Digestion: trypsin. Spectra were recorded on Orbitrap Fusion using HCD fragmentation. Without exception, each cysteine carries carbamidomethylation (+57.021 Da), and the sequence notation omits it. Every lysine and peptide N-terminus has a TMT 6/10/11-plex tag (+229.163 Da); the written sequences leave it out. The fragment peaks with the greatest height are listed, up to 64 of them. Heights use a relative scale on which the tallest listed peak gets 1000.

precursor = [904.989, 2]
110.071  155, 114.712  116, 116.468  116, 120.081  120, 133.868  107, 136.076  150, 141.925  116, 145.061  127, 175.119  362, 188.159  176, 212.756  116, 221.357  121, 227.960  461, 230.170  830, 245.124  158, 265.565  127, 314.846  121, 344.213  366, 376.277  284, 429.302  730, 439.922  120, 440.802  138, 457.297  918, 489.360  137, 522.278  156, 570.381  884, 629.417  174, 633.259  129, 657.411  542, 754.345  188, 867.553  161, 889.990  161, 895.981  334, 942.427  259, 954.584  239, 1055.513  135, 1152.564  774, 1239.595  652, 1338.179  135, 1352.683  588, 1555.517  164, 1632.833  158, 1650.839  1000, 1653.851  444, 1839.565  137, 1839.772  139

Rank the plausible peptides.
GGILSPLSTGSSGFGSR
Match probability: 0.99

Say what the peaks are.
457.297 = b3 | 570.381 = b4 | 230.170 = tag ion | 1152.564 = y12 | 429.302 = a3 | 1239.595 = y13 | 1352.683 = y14 | 657.411 = b5 | 344.213 = b2 | 175.119 = y1 | 895.981 = parent-H2O²⁺ | 942.427 = y10 | 954.584 = b8 | 754.345 = y8 | 629.417 = a5 | 867.553 = b7 | 245.124 = y2-NH3 | 1055.513 = y11 | 145.061 = internal GS | 120.081 = immonium F

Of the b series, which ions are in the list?
b2, b3, b4, b5, b7 and b8.

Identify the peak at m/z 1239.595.
The ion y13 accounts for m/z 1239.595: the last 13 residues (SPLSTGSSGFGSR), charge 1+.